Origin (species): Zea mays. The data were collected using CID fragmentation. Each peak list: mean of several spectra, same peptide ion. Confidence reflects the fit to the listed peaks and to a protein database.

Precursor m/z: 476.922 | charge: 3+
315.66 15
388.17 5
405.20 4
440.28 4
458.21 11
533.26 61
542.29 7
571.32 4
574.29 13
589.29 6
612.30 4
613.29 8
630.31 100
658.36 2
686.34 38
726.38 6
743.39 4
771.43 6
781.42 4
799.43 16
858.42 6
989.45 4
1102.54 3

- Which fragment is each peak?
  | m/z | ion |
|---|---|
| 405.20 | y3 +TER |
| 533.26 | y5 +GA |
| 630.31 | y6 +P |
| 315.66 | y6²⁺ |
| 743.39 | y7 +L |
| 858.42 | y8 +D |
| 989.45 | y9 +M |
| 1102.54 | y10 +L |
| 440.28 | b4 |
| 571.32 | b5 +M |
| 686.34 | b6 +D |
| 799.43 | b7 +L |
| 388.17 | y3-NH3 |
| 612.30 | y6-H2O |
| 613.29 | y6-NH3 |
| 781.42 | b7-H2O |
| 771.43 | a7 |

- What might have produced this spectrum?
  {"TKPLMDLPGATER": "firm"}

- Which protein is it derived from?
  Dihydroflavonol 4-reductase (A1, P51108), residues 50 to 62.

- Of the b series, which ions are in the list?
  b4, b5, b6 and b7.

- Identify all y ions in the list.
  y3, y5, y6, y7, y8, y9 and y10.